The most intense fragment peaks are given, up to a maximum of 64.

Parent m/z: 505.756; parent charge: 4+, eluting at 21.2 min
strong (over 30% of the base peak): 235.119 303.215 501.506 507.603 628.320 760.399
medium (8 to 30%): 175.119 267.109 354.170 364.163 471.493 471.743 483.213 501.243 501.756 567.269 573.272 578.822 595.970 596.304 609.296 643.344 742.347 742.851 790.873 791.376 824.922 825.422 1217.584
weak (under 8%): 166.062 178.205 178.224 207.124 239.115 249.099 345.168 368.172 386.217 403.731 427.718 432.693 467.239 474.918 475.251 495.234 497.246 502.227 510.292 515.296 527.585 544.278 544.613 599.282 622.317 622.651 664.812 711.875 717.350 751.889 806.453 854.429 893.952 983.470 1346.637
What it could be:
1) HPHEPHEHGRPPPPDKR, probability 99%
Modified residues: none
Theoretical neutral mass: 2018.9936 Da
Measured neutral mass: 2018.995 Da
Explained peaks: 303.215 y2, 235.119 b2, 501.506 prec-17^4, 628.320 y16^3, 760.399 y13^2, 471.743 y16^4 isotope, 501.756 prec-17^4 isotope, 596.304 y15^3 isotope, 471.493 y16^4, 354.170 b3-18, 483.213 b4-18, 573.272 b15^3, 643.344 y11^2, 595.970 y15^3, 267.109 HE internal, 175.119 y1, 578.822 y10^2, 825.422 y14^2 isotope, 364.163 PHE internal, 824.922 y14^2, 806.453 y7, 475.251 y12^3 isotope, 474.918 y12^3, 510.292 y9^2, 368.172 b6^2, 515.296 y4, 249.099 HE-18 internal, 207.124 a2, 432.693 b7^2, 751.889 y13-17^2, 711.875 y12^2, 386.217 y10^3, 239.115 HE-28 internal, 403.731 y7^2

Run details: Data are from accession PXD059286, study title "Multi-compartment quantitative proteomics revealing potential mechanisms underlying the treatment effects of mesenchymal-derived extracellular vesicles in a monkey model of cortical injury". The sample was obtained from Macaca mulatta. Experimental condition: material: depleted plasma; health: cortical injury of primary motor cortex; time: 14 days after injury (before second infusion). Proteins were digested with trypsin. Acquisition: HCD on Orbitrap Fusion Lumos.